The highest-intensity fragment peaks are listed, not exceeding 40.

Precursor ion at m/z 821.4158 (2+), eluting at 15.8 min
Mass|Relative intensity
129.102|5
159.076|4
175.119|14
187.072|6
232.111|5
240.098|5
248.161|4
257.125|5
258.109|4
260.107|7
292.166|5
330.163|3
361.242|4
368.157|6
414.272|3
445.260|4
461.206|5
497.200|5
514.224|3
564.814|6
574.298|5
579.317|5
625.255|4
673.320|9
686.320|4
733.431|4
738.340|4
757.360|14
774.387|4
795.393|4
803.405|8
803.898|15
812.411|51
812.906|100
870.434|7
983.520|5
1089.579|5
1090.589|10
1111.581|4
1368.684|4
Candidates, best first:
1. QQQEQLLAEENRR, probability 99%
Mods: none; Monoisotopic mass: 1640.8230 Da; Intensity explained: 70%; Bond coverage: 6 of 12; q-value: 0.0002; Protein: Plectin (PLEC, A0A3Q1MRS3); Position in protein: 2748-2760; Precursor neutral mass: 1640.817 Da
Identified fragments: 175.119 (y1) | 240.098 (b2-NH3) | 257.125 (b2) | 258.109 (internal QE) | 368.157 (b3-NH3) | 445.260 (y3) | 497.200 (b4-NH3) | 514.224 (b4) | 564.814 (y9²⁺) | 574.298 (y4) | 625.255 (b5-NH3) | 686.320 (y5-NH3) | 738.340 (b6-NH3) | 757.360 (y6-NH3) | 774.387 (y6) | 812.411 (precursor-H2O²⁺) | 812.906 (precursor-NH3²⁺) | 870.434 (y7-NH3) | 983.520 (y8-NH3) | 1111.581 (y9-NH3) | 1368.684 (y11-NH3)

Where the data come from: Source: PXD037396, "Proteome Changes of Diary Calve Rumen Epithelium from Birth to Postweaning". The biological source of the sample is Bos taurus. The digestion used trypsin. Fragment spectra were generated by HCD and measured on Q Exactive HF.